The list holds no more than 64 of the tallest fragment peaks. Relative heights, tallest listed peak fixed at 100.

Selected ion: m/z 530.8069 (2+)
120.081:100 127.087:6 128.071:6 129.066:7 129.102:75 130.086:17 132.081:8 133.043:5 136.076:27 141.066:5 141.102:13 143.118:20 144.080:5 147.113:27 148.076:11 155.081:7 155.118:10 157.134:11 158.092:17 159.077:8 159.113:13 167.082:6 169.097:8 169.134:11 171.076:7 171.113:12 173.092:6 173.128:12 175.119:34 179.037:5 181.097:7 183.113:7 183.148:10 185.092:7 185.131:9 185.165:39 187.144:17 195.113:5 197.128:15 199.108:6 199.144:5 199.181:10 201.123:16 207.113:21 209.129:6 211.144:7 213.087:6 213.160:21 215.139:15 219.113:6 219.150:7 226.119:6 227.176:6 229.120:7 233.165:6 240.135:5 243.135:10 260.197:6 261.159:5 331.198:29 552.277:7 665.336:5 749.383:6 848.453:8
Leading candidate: VIVFDGVPSK 0.60
Marked peaks:
- y1, 147.113
- y3, 331.198
- y7, 749.383
- y8, 848.453
- b2, 213.160
- y1-H2O, 129.102
- y1-NH3, 130.086
- a2, 185.165
- F immonium, 120.081

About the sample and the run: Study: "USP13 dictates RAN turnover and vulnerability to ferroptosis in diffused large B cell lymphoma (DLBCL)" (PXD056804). Source organism: Homo sapiens. Sample details: strain: HEK293T; material: cells; genotype: USP13 overexpression; medium: DMEM with 10% fetal bovine serum; time: 48 h after transfection. Enzyme: trypsin. Spectra were recorded on Q Exactive using HCD fragmentation.